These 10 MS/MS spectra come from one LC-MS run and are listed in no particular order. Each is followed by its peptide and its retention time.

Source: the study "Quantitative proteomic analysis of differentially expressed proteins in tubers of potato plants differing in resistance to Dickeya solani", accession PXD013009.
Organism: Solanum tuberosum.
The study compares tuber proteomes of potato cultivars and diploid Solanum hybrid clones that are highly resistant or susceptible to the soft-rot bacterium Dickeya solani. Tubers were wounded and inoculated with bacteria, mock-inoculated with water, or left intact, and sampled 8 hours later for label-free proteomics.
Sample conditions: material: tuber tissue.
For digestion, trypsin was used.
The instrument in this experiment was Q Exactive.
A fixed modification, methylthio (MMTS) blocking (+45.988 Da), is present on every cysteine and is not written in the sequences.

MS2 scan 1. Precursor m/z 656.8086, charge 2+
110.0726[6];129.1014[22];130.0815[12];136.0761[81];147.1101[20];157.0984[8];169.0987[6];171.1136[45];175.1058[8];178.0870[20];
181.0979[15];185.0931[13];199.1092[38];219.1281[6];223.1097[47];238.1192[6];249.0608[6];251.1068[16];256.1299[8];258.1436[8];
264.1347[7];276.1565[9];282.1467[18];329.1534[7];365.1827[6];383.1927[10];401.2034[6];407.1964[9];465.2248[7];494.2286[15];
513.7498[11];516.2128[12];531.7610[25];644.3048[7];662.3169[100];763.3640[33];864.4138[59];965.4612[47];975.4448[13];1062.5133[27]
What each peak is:
y(2): 276.1565
y(3): 407.1964
y(4): 494.2286
y(6): 662.3169
y(7): 763.3640
y(8): 864.4138
y(9): 965.4612
y(10): 1062.5133
y(10)(2+): 531.7610
y(1)-H2O: 129.1014
y(2)-H2O: 258.1436
y(6)-H2O: 644.3048
a(2): 223.1097
int(SP-CO): 157.0984
int(PA): 169.0987
int(PT-CO): 171.1136
int(PT-H2O): 181.0979
int(SP): 185.0931
int(PT): 199.1092
int(PAS-H2O): 238.1192
int(PAS): 256.1299
int(PTTT): 401.2034
int(PASME): 516.2128
imm. Y: 136.0761
Proposed peptide: YSPTTTPASMEK (99%)
RT (min): 36.7

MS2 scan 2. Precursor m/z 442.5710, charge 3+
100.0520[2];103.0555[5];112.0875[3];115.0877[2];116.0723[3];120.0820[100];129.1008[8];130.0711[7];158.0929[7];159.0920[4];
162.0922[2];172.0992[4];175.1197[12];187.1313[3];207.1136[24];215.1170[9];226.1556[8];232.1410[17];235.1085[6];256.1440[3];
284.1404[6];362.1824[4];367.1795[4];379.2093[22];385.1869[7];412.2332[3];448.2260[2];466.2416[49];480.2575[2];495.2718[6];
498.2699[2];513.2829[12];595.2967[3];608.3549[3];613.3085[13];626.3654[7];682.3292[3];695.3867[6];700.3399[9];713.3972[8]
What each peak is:
y(1): 175.1197
y(2): 232.1410
y(3): 379.2093
y(4): 466.2416
y(5): 613.3085
y(6): 700.3399
b(2): 226.1556
b(3): 412.2332
b(4): 513.2829
b(5): 626.3654
b(6): 713.3972
y(1)-NH3: 158.0929
y(2)-NH3: 215.1170
y(3)-NH3: 362.1824
y(4)-H2O: 448.2260
y(5)-H2O: 595.2967
y(6)-H2O: 682.3292
b(4)-H2O: 495.2718
b(5)-H2O: 608.3549
b(6)-H2O: 695.3867
int(SF-CO): 207.1136
int(SF): 235.1085
int(PW-CO): 256.1440
int(PW): 284.1404
int(PWT-H2O): 367.1795
int(PWT): 385.1869
int(PWTL): 498.2699
imm. R-NH3: 112.0875
imm. F: 120.0820
imm. W: 159.0920
Proposed peptide: KPWTLSFSFGR (99%)
RT (min): 96.4

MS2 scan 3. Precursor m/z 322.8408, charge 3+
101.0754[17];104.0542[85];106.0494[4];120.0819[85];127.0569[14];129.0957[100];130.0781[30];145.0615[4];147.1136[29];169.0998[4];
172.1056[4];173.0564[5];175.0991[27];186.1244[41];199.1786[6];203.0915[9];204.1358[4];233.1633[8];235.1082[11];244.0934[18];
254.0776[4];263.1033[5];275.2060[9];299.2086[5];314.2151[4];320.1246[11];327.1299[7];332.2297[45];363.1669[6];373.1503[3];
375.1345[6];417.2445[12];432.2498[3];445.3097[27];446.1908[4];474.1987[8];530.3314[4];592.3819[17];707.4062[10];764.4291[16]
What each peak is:
y(1): 147.1136
y(2): 275.2060
y(3): 332.2297
y(4): 445.3097
y(5): 592.3819
y(6): 707.4062
y(7): 764.4291
b(4): 375.1345
int(GD-CO): 145.0615
int(GD): 173.0564
int(GK): 186.1244
int(DF-CO): 235.1082
int(AGD): 244.0934
int(DF): 263.1033
int(LGK): 299.2086
int(GDF): 320.1246
imm. M: 104.0542
imm. F: 120.0819
Proposed peptide: MAGDFLGKK (99%)
RT (min): 38.4

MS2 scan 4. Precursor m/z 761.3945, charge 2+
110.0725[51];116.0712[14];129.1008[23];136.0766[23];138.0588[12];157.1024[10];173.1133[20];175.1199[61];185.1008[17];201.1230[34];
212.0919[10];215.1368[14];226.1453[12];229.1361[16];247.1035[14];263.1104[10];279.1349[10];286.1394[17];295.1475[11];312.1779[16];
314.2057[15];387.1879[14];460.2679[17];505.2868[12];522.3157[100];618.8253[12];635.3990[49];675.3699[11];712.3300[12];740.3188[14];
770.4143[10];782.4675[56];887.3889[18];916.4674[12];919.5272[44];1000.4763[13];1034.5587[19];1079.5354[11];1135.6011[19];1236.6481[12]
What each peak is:
y(1): 175.1199
y(2): 312.1779
y(4): 522.3157
y(5): 635.3990
y(6): 782.4675
y(7): 919.5272
y(7)(2+): 460.2679
y(8): 1034.5587
y(9): 1135.6011
y(10): 1236.6481
y(10)(2+): 618.8253
y(11)(2+): 675.3699
b(3): 286.1394
b(4): 387.1879
b(7): 740.3188
b(8): 887.3889
b(9): 1000.4763
y(4)-NH3: 505.2868
a(7): 712.3300
int(IT): 215.1368
imm. H: 110.0725
Proposed peptide: GDITTDHFLPIHR (99%)
RT (min): 64.7

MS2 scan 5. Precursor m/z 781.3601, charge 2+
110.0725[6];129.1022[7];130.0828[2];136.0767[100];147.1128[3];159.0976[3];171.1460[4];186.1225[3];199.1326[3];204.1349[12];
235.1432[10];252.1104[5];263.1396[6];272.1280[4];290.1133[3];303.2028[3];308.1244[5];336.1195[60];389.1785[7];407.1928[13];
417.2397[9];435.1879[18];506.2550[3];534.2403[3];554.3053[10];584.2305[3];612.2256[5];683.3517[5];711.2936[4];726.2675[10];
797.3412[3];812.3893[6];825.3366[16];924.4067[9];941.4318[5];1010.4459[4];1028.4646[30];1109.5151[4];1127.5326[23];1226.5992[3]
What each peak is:
y(1): 147.1128
y(2): 204.1349
y(3): 303.2028
y(5): 554.3053
y(6): 683.3517
y(7): 812.3893
y(8): 941.4318
y(9): 1028.4646
y(10): 1127.5326
y(11): 1226.5992
b(3): 336.1195
b(4): 435.1879
y(1)-H2O: 129.1022
y(2)-H2O: 186.1225
y(8)-NH3: 924.4067
y(9)-H2O: 1010.4459
y(10)-H2O: 1109.5151
a(3): 308.1244
a(4): 407.1928
int(YV-CO): 235.1432
int(HN): 252.1104
int(YV): 263.1396
imm. H: 110.0725
imm. Y: 136.0767
Proposed peptide: GDYVVSEEEHNVGK (99%)
RT (min): 36.4

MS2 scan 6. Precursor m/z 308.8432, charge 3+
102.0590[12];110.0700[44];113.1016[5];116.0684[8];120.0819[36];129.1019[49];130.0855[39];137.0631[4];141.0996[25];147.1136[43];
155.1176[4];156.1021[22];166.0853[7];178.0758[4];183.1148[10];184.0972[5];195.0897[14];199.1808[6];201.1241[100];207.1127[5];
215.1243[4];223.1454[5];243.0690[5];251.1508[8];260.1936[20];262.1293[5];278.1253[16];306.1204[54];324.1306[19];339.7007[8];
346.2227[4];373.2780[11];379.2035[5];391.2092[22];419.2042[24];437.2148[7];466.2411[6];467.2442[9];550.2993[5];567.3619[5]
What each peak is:
y(1): 147.1136
y(2): 260.1936
y(3): 373.2780
y(5): 567.3619
y(1)-H2O: 129.1019
y(1)-NH3: 130.0855
y(6)-H2O(2+): 339.7007
a(2): 201.1241
int(EGH-H2O): 306.1204
int(EGH): 324.1306
int(IEGH): 437.2148
imm. H: 110.0700
Proposed peptide: DIEGHLLK (95%)
RT (min): 45.4

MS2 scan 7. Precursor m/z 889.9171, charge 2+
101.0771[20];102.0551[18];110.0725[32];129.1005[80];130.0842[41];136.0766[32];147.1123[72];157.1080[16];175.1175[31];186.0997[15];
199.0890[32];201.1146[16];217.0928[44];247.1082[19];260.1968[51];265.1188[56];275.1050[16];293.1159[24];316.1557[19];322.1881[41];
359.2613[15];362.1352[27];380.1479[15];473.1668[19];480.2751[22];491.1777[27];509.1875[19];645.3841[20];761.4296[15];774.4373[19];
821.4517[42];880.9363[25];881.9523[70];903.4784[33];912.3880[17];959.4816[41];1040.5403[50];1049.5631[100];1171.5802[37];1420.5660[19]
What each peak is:
y(1): 147.1123
y(2): 260.1968
y(3): 359.2613
y(6): 645.3841
y(7): 774.4373
y(8): 903.4784
y(9): 1040.5403
y(10): 1171.5802
b(2): 293.1159
b(3): 380.1479
b(4): 509.1875
b(12): 1420.5660
y(1)-NH3: 130.0842
b(2)-H2O: 275.1050
b(3)-H2O: 362.1352
b(4)-H2O: 491.1777
a(1): 102.0551
a(2): 265.1188
imm. H: 110.0725
imm. Y: 136.0766
Proposed peptide: EYSEVMHEETGQVLK (99%)
RT (min): 56.0

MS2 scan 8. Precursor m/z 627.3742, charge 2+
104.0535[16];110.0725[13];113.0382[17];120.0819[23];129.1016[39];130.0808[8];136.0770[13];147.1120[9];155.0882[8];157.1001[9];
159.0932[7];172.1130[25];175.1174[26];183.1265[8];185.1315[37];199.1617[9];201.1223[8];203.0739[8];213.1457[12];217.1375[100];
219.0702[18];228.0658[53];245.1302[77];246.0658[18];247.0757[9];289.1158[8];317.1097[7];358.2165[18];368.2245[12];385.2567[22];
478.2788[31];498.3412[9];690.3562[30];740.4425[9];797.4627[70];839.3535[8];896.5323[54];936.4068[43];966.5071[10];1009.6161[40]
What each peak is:
y(1): 175.1174
y(3): 385.2567
y(4): 498.3412
y(6): 740.4425
y(7): 797.4627
y(8): 896.5323
y(9): 1009.6161
b(2): 245.1302
b(3): 358.2165
a(2): 217.1375
imm. M: 104.0535
Proposed peptide: MIIVGNQLPLR (99%)
RT (min): 86.8

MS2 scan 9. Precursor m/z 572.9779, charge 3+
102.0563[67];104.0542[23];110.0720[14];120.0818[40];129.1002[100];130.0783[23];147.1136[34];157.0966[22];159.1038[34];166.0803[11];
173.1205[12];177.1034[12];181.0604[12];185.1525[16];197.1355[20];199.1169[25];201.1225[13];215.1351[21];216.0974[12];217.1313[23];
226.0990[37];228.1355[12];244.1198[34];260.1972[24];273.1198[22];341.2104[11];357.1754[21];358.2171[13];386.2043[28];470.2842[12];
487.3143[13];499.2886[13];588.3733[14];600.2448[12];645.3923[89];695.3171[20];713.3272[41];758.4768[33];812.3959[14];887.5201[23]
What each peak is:
y(1): 147.1136
y(2): 260.1972
y(5): 588.3733
y(6): 645.3923
y(7): 758.4768
y(8): 887.5201
b(5)-H2O: 600.2448
b(6)-H2O: 713.3272
b(7)-H2O: 812.3959
a(1): 102.0563
a(2): 216.0974
int(GTN): 273.1198
int(IGTN): 386.2043
imm. M: 104.0542
Proposed peptide: ENMDKLVEIGTNLLK (99%)
RT (min): 109.0

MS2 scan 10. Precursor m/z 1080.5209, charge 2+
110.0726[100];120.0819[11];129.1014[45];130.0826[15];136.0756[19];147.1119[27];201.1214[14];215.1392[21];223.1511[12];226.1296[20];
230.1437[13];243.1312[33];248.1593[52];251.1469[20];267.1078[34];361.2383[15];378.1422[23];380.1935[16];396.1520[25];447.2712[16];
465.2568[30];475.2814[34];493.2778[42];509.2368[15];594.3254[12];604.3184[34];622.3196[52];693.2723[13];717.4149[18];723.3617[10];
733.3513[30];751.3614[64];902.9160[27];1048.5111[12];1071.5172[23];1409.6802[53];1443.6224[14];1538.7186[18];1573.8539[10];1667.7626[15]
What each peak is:
y(1): 147.1119
y(2): 248.1593
y(3): 361.2383
y(4): 475.2814
y(5): 604.3184
y(6): 717.4149
y(9): 1048.5111
y(12): 1409.6802
y(13): 1538.7186
y(14): 1667.7626
y(15)(2+): 902.9160
b(2): 243.1312
b(4): 493.2778
b(5): 622.3196
b(6): 751.3614
b(12): 1443.6224
y(1)-H2O: 129.1014
b(6)-H2O: 733.3513
a(2): 215.1392
a(5): 594.3254
a(6): 723.3617
prec-H2O(2+): 1071.5172
int(HE): 267.1078
int(HEE-H2O): 378.1422
int(LHE): 380.1935
int(HEE): 396.1520
int(LHEE): 509.2368
int(PYTSED): 693.2723
imm. H: 110.0726
imm. Y: 136.0756
Proposed peptide: ELLHEEPYTSEDIENITK (99%)
RT (min): 76.5